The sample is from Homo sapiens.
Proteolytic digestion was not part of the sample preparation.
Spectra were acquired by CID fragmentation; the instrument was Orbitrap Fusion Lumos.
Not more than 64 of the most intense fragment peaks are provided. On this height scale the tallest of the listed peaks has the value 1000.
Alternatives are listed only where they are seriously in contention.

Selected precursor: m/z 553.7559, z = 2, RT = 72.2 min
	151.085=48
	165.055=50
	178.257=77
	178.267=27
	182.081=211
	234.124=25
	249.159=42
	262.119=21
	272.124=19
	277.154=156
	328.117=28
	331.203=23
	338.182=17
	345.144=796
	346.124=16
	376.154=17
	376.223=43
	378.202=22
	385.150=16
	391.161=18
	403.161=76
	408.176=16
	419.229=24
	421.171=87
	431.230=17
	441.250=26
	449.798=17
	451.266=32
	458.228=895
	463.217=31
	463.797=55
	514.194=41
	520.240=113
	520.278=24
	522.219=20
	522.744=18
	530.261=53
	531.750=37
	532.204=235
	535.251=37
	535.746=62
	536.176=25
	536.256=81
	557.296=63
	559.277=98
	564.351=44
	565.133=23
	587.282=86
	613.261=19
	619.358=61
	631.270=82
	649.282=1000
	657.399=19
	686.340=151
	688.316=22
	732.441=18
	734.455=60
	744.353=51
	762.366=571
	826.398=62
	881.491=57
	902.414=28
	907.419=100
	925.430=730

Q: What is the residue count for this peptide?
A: Length: 9 residues.

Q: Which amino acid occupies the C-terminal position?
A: Tyrosine, written Y.

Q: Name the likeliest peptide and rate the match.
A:
1) GFSEEVLYY: 99%

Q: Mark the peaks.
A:
- b6, 649.282
- y3, 458.228
- y2, 345.144
- b8, 925.430
- b7, 762.366
- b5-H2O, 532.204
- y1, 182.081
- internal LY, 277.154
- y5, 686.340
- b8-H2O, 907.419
- b4, 421.171
- b6-H2O, 631.270
- b4-H2O, 403.161
- y4, 557.296
- b7-H2O, 744.353
- internal VLY, 376.223
- internal LY-CO, 249.159
- y7, 902.414
- internal SEE, 346.124
Looks chimeric with: LIM[Oxidation]GLILRY (2+, m/z 554.33): y2 338.182, b4 431.230, y3 451.266, y4 564.351, b6 657.399, y6 734.455, y7 881.491